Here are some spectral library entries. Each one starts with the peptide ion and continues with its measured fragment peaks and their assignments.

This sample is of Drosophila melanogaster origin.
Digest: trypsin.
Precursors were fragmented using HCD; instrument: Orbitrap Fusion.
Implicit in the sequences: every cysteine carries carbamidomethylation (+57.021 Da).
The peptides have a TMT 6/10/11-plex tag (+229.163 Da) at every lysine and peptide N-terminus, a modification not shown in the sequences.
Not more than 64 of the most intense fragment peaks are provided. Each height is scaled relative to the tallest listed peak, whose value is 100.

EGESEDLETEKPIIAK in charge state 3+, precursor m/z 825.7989
173.150 6
176.160 8
183.149 7 internal PI-CO
211.144 7 internal PI
227.962 19
230.169 100 intact tag
313.244 6
359.213 20 b(1)+
376.275 34 y(1)+
402.218 8
416.234 6 b(2)+
447.312 31 y(2)+
545.277 15 b(3)+
560.397 21 y(3)+
564.402 11 y(6)++
564.901 21
572.361 12
616.419 6
632.308 10 b(4)+
679.444 7 y(8)++
679.945 11
733.357 6 a(5)+
761.346 6 b(5)+
770.534 79 y(5)+
800.511 9 y(10)++
801.008 20
811.457 8
817.438 6
820.127 11 precursor-NH3+++
839.431 14
853.430 20 b(11)++
853.932 35 b(11)++ 13C
858.523 7
876.378 54 b(6)+
901.963 11 b(12)++
944.998 9
958.501 10 b(13)++
958.999 24
966.557 10
987.562 6
989.468 10 b(7)+
1015.542 13
1031.078 7
1059.588 10
1118.505 21 b(8)+
1124.111 12
1127.791 6 y(6)+
1137.120 7
1151.123 15
1152.629 11
1159.125 6
1159.631 51
1161.634 41
1219.547 7 b(9)+
1220.536 6
1348.591 20 b(10)+
1365.618 14
1493.790 6
1496.769 7
1548.719 9
1551.725 7
2160.118 9
2168.141 6
2239.859 6
How sure: 99%

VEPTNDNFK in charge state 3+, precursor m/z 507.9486
110.071 11
120.081 39 Imm-F
136.075 22
143.118 9
167.044 3
171.113 3
175.119 8
176.160 3
181.097 5
185.055 5
187.107 3
195.040 4
200.070 7
213.050 3
227.958 16
230.078 4 internal ND
230.169 59 intact tag
296.687 4
297.088 3
301.196 3
301.243 21 a(1)+
303.352 3
305.691 16
313.243 3
315.259 3
319.173 4
319.689 5
322.720 5
327.998 3
329.238 36 b(1)+
337.092 3
343.254 3
348.153 3
348.884 3
358.710 42
376.275 61 y(1)+
386.260 6
401.255 4
414.761 3
415.252 5
430.287 16 a(2)+
440.271 9 b(2)-H2O+
444.303 5
458.281 100 b(2)+
523.344 20 y(2)+
555.335 6 b(3)+
603.337 3
612.355 3
620.359 9 y(3)-NH3+
628.387 9 a(4)+
630.344 4
637.386 9 y(3)+
638.373 11 b(4)-H2O+
656.382 11 b(4)+
716.414 8
735.386 5 y(4)-NH3+
752.415 3 y(4)+
770.428 4 b(5)+
814.392 4
857.435 5
885.453 5 b(6)+
992.612 3
1018.808 3
1073.169 3
How sure: 99%

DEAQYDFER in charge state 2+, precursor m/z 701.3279
110.071 7
112.087 15 Imm-R-NH3
116.071 12
120.081 23 Imm-F
136.076 23 Imm-Y
143.118 11
158.092 28 y(1)-NH3+
171.112 9
175.119 100 y(1)+
185.128 8
201.123 16
215.114 8
221.095 8
229.118 15
230.170 70 intact tag
269.124 9
286.138 13
286.151 12 y(2)-H2O+
303.165 16
303.178 8
304.161 8 y(2)+
316.218 8
344.213 14
345.197 15 b(1)+
359.213 8
371.227 8
376.275 15
399.223 11
416.235 8
416.261 34
446.244 10 a(2)+
451.230 48 y(3)+
459.267 13
459.287 11
460.286 15
473.328 8
474.239 20 b(2)+
487.271 10
488.254 23
530.304 10
545.276 18 b(3)+
572.369 8
573.372 13
586.413 13
601.339 12
615.330 19
618.365 15
644.408 16
645.338 7 a(4)+
673.335 30 b(4)+
688.336 17
730.358 8
759.374 20
844.399 8
928.415 10 y(7)+
951.425 41 b(6)+
959.489 7
973.442 16
1057.462 18 y(8)+
1058.566 23
1243.520 10
1243.644 14
1244.520 18
1246.536 14
How sure: 99%

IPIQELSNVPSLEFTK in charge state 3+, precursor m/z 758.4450
110.071 14
120.081 27 Imm-F
136.075 10
157.097 8 internal PS-CO
159.091 12
167.081 17 internal PS-H2O
175.119 24
185.092 16 internal PS
197.128 6 internal VP
201.123 8 internal LS
202.082 7 internal SN
215.139 9 internal EL-CO
227.102 8
227.961 25
230.170 57 intact tag
241.081 7
243.134 7 internal EL
246.156 7
258.108 15 internal QE
263.201 13
277.199 7
280.165 10 internal PSL-H2O
286.150 11
294.145 6
298.176 7 internal PSL
303.177 25
315.259 13 a(1)+
339.202 7 internal PIQ
341.228 26
343.253 61 b(1)+
355.161 10
376.275 36 y(1)+
405.749 26
456.338 6
462.291 7
468.245 8 internal PIQE
469.239 6
473.328 7
477.323 44 y(2)+
505.808 10
508.793 7
512.246 34
525.396 6 a(3)+
529.272 9
553.390 60 b(3)+
581.329 8 internal PIQEL
612.362 11
624.391 54 y(3)+
681.449 42 b(4)+
714.351 21
735.423 7 y(4)-H2O+
741.351 6
753.434 39 y(4)+
782.497 10 a(5)+
810.492 88 b(5)+
866.518 11 y(5)+
923.574 15 b(6)+
953.552 16 y(6)+
992.595 15 b(7)-H2O+
1010.605 14 b(7)+
1032.591 10 y(7)-H2O+
1050.602 100 y(7)+
1106.636 7 b(8)-H2O+
1124.651 32 b(8)+
How sure: 99%